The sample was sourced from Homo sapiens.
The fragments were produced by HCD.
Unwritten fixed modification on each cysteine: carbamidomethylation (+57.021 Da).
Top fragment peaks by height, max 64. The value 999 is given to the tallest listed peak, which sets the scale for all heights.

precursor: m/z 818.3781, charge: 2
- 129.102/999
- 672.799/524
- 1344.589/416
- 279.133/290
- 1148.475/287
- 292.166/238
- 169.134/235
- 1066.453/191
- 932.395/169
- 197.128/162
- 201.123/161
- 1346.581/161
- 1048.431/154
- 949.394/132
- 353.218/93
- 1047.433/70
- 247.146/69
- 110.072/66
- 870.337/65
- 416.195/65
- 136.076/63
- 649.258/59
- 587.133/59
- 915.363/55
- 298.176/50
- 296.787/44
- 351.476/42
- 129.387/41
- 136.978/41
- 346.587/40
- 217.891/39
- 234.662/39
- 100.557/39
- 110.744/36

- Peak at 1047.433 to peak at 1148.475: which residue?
  Gap of 101.042 observed, consistent with residue mass 101.048 for threonine (T).

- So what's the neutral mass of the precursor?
  1634.742 Da = 2 × (m/z − 1.00728).

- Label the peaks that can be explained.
  110.07	H immonium
136.08	Y immonium
169.13	int(PV-CO)
197.13	int(PV)
201.12	int(VT)
279.13	y_2
292.17	b_2
298.18	int(PVT)
416.20	y_3
672.80	y_11 2+
915.36	y_7-NH3
932.40	y_7
1047.43	y_8
1148.48	y_9
1344.59	y_11

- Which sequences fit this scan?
  YKPVTN[Deamidated]QVECHPY [firm, 98%]